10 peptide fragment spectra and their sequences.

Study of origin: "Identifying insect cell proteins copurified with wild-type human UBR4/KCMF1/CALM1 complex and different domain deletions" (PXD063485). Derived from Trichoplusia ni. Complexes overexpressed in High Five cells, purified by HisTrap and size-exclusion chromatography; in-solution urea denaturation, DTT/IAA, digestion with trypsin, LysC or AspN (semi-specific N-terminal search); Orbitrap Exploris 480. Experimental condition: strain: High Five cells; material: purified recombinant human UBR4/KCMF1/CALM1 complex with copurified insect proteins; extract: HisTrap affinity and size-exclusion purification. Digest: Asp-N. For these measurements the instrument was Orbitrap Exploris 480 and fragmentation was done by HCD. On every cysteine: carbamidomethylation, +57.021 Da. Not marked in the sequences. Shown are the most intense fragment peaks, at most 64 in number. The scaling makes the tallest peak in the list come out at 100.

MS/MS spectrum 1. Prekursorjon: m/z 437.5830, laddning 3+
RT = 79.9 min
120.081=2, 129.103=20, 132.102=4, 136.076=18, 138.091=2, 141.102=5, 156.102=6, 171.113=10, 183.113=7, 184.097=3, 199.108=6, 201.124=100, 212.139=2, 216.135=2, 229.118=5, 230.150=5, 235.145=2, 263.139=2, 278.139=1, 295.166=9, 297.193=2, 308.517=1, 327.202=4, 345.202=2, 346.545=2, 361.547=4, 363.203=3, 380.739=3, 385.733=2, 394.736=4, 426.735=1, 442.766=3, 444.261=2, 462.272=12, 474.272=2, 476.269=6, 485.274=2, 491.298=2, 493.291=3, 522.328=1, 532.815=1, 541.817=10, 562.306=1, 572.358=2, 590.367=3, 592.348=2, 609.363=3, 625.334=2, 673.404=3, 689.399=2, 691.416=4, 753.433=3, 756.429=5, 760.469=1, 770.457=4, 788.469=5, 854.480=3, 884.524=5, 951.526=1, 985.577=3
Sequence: DLPTKFSKVYL
P(correct): 99%
Runners-up: none found
Theoretical neutral mass: 1309.7282 Da
Share of listed intensity explained: 69%
Explained peaks:
120.081 F immonium
132.102 y1
136.076 Y immonium
171.113 internal-PT-CO
199.108 internal-PT
201.124 a2
212.139 internal-TK-H2O
216.135 internal-SK
229.118 b2
230.150 internal-TK
235.145 internal-VY-CO
263.139 internal-VY
295.166 y2
327.202 internal-PTK
361.547 y9^3
363.203 internal-KFS
442.766 y7^2
462.272 internal-FSKV
474.272 internal-PTKF
491.298 internal-KFSK
493.291 y8^2
522.328 y4
532.815 y9-H2O^2
541.817 y9^2
609.363 y5
689.399 internal-PTKFSK
756.429 y6
884.524 y7
985.577 y8

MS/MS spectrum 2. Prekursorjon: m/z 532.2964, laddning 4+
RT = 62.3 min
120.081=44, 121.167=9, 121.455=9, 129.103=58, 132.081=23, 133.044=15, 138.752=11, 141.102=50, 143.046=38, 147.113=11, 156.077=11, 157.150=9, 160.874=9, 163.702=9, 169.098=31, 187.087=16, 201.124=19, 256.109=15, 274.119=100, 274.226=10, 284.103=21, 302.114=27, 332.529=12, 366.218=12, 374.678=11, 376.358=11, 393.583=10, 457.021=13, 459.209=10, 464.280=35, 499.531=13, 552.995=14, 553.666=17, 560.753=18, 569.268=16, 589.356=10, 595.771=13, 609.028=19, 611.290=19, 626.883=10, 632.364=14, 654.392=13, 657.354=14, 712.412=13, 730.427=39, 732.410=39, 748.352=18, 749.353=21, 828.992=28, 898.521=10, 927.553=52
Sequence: DWPAPKKQTFPVVEKVEK
P(correct): 90%
Runners-up: none found
Theoretical neutral mass: 2125.1572 Da
Share of listed intensity explained: 46%
Explained peaks:
120.081 F immonium
129.103 y1-H2O
147.113 y1
274.119 a2
284.103 b2-H2O
302.114 b2
366.218 y6^2
457.021 y16^4
464.280 y8^2
552.995 y14^3
609.028 y16^3
632.364 y5
730.427 internal-PKKQTF
828.992 y14^2
927.553 y8

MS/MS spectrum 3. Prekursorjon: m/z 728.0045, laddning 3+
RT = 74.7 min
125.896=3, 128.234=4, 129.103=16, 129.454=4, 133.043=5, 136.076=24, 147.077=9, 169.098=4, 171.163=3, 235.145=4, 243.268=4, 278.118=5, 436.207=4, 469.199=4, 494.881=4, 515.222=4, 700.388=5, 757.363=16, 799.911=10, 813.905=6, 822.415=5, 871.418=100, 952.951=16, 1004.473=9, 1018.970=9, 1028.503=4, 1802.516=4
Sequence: DELTRRQGWEAGNIDYMGA
P(correct): 90%
Runners-up: none found
Theoretical neutral mass: 2180.9909 Da
Share of listed intensity explained: 62%
Explained peaks:
136.076 Y immonium
147.077 y2
278.118 y3
757.363 b13^2
813.905 b14^2
871.418 b15^2
952.951 b16^2

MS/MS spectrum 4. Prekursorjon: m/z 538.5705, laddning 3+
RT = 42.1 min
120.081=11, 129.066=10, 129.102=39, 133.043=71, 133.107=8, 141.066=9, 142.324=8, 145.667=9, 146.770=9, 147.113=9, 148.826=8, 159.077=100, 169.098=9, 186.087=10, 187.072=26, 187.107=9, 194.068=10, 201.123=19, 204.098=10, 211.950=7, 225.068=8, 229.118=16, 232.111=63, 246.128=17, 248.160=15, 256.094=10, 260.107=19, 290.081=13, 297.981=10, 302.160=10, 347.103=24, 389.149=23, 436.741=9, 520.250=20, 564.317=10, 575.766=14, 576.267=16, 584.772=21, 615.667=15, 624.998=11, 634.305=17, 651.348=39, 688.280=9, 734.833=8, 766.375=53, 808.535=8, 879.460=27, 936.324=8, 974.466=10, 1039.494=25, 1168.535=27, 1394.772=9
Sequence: DACVECIDSGKMTK
P(correct): 99%
Runners-up: none found
Theoretical neutral mass: 1612.6895 Da
Share of listed intensity explained: 72%
Explained peaks:
129.102 y1-H2O
133.043 C(cam) immonium
147.113 y1
159.077 a2
187.072 b2
201.123 internal-VE-CO
229.118 internal-VE
232.111 internal-CV-CO
248.160 y2
260.107 internal-CV
290.081 internal-EC
347.103 b3
389.149 internal-CVE
520.250 y9^2
564.317 y5
575.766 y10-H2O^2
576.267 y10-H2O^2+i
584.772 y10^2
634.305 y11^2
651.348 y6
766.375 y7
879.460 y8
1039.494 y9
1168.535 y10

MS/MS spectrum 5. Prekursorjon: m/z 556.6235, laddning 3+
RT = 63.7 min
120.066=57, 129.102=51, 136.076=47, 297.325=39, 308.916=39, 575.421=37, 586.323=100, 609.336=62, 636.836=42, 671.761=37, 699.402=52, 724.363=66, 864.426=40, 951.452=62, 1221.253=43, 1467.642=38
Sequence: DSVKGVLSGTDGRIYT
P(correct): 90%
Runners-up: none found
Theoretical neutral mass: 1666.8526 Da
Share of listed intensity explained: 65%
Explained peaks:
120.066 y1
136.076 Y immonium
586.323 b6
609.336 y5
636.836 b13^2
699.402 b7
724.363 y6
864.426 y8-H2O
951.452 y9-H2O

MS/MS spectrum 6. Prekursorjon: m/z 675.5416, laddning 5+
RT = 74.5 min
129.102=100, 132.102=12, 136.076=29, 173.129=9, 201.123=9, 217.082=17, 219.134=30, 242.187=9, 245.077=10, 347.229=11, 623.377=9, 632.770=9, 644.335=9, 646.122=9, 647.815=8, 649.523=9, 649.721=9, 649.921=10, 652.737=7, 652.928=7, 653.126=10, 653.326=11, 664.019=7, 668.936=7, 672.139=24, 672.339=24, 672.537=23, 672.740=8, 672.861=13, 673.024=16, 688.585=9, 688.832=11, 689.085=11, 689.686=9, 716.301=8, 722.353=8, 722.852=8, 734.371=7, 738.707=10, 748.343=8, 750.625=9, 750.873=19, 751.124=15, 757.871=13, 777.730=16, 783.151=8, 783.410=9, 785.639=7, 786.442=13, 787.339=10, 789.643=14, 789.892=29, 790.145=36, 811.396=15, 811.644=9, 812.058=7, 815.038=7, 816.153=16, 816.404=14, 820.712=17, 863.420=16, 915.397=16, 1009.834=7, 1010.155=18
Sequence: DEWREAQKGFNKQWREQNEKYYLKSL
P(correct): 90%
Runners-up: none found
Theoretical neutral mass: 3372.6640 Da
Share of listed intensity explained: 32%
Explained peaks:
132.102 y1
136.076 Y immonium
201.123 y2-H2O
217.082 a2
219.134 y2
245.077 b2
347.229 y3
623.377 y5
672.139 precursor-NH3^5
672.339 precursor-NH3^5+i
672.537 precursor-NH3^5+2i
672.740 precursor-NH3^5+3i
716.301 b5
777.730 y18^3
786.442 y6
787.339 b6
863.420 b20^3
915.397 b7

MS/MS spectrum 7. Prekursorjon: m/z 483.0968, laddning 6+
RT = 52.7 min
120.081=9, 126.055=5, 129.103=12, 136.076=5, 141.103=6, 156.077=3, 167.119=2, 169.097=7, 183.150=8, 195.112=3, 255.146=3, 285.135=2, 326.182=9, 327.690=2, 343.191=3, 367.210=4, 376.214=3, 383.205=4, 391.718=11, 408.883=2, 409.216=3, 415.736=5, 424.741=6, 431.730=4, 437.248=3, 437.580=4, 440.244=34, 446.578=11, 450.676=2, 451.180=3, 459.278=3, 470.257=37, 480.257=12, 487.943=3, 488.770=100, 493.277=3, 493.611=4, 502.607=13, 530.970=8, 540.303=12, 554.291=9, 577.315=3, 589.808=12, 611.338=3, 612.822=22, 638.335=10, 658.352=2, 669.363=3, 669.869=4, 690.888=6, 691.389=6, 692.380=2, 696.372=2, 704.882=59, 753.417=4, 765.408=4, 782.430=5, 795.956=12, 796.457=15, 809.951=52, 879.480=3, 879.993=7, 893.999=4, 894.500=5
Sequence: DKEHRAPRPHLAPLPAMPPPPERRQ
P(correct): 99%
Runners-up: none found
Theoretical neutral mass: 2892.5406 Da
Share of listed intensity explained: 75%
Explained peaks:
141.103 internal-AP-CO
167.119 internal-PP-CO
169.097 internal-AP
195.112 internal-PP
326.182 y8^3
343.191 y5^2
383.205 y6-NH3^2
391.718 y6^2
408.883 b10^3
409.216 b10^3+i
431.730 y7-NH3^2
440.244 y7^2
446.578 b11^3
459.278 y3
470.257 b12^3
480.257 precursor-NH3^6
488.770 y8^2
502.607 b13^3
540.303 b14^3
554.291 y9^2
589.808 y10^2
612.822 b10^2
638.335 y11^2
669.363 b11^2
669.869 b11^2+i
696.372 b12-NH3^2
704.882 b12^2
765.408 y6-NH3
782.430 y6
809.951 b14^2
879.480 y7
893.999 b16^2
894.500 b16^2+i

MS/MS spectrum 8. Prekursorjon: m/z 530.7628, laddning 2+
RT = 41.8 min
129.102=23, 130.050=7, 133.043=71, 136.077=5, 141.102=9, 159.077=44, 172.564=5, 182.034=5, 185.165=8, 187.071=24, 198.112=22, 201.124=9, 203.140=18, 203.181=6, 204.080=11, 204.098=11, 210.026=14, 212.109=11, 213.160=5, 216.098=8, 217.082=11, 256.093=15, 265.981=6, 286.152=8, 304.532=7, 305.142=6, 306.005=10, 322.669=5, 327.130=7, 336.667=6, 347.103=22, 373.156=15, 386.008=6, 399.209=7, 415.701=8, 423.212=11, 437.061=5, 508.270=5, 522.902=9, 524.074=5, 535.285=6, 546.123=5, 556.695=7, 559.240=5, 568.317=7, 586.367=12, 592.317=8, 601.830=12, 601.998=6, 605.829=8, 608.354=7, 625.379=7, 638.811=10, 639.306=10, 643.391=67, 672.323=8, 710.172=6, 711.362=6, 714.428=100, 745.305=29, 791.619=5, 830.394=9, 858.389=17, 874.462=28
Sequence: DACAGNRILA
P(correct): 99%
Runners-up: none found
Theoretical neutral mass: 1059.5131 Da
Share of listed intensity explained: 53%
Explained peaks:
133.043 C(cam) immonium
159.077 a2
187.071 b2
203.140 y2
347.103 b3
373.156 b7^2
399.209 internal-AGNR
586.367 y5
643.391 y6
714.428 y7
745.305 b7
830.394 a8
858.389 b8
874.462 y8

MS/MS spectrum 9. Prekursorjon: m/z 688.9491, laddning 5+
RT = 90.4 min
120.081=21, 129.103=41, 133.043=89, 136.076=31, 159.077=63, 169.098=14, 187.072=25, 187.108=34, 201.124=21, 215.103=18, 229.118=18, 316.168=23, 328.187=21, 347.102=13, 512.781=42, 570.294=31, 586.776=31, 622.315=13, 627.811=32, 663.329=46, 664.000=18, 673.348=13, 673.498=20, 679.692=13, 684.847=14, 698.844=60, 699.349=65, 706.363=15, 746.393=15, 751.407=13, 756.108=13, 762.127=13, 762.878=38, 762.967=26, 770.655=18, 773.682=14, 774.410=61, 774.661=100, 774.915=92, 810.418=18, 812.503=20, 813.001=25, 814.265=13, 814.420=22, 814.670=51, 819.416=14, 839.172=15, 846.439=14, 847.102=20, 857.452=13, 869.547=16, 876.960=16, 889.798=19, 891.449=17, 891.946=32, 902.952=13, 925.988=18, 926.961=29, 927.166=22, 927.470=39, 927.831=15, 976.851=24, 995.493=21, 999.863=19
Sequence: DACPAFLKNALHLHAGSLQAADDYTSLTQRR
P(correct): 90%
Runners-up: none found
Theoretical neutral mass: 3439.7055 Da
Share of listed intensity explained: 46%
Explained peaks:
120.081 F immonium
133.043 C(cam) immonium
136.076 Y immonium
159.077 a2
187.072 b2
316.168 internal-PAF
347.102 b3
512.781 y8^2
570.294 y9^2
627.811 y10^2
663.329 y11^2
664.000 y18^3
698.844 y12^2
699.349 y12^2+i
762.878 y13^2
810.418 y14-H2O^2
819.416 y14^2
891.449 y16^2
891.946 y16^2+i
926.961 y17^2
927.166 y25^3
927.470 y17^2+i
995.493 y18^2
999.863 y27^3

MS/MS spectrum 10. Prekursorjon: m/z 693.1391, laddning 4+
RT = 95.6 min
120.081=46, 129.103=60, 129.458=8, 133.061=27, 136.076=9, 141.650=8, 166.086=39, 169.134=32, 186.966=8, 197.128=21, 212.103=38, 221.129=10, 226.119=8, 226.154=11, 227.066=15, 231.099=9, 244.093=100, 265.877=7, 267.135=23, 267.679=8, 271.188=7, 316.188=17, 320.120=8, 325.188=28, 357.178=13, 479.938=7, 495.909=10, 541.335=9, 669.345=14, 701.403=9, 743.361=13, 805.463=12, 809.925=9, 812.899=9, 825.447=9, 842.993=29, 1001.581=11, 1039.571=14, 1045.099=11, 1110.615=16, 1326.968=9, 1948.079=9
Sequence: DQLPNISFGIPVIHKAPVSNTPKPIS
P(correct): 90%
Runners-up: none found
Theoretical neutral mass: 2768.5225 Da
Share of listed intensity explained: 42%
Explained peaks:
120.081 F immonium
227.066 b2-NH3
244.093 b2
316.188 y3
325.188 internal-LPN
357.178 b3
541.335 y5
825.447 y8-H2O
842.993 y16^2
1001.581 y19^2
1039.571 y10
1045.099 y20^2
1110.615 y11